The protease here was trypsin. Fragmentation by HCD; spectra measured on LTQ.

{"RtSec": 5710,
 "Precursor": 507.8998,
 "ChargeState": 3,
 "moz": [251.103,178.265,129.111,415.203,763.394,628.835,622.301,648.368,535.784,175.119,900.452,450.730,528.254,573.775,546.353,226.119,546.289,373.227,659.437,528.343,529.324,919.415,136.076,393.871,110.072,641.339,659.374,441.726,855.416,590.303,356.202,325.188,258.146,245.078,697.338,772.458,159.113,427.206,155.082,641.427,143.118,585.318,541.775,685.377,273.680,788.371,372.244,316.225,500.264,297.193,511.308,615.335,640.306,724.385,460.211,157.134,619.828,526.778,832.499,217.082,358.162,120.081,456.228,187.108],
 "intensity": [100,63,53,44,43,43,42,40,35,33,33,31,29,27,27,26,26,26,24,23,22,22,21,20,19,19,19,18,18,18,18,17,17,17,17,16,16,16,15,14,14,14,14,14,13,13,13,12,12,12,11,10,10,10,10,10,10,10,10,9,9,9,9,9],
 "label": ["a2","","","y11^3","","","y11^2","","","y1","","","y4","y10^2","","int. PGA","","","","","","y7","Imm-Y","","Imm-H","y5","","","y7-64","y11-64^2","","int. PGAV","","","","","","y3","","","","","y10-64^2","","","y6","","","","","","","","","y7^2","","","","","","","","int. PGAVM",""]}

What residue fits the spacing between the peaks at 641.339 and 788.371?
The separation is 147.032, consistent with methionine (M) with oxidation at residue mass 147.035.

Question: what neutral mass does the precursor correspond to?
Result 1520.678 Da; calc: (m/z − 1.00728) × 3.

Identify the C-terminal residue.
Arginine (R).

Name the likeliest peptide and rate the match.
DYPGAVMM(+15.99)ITHDR, 95%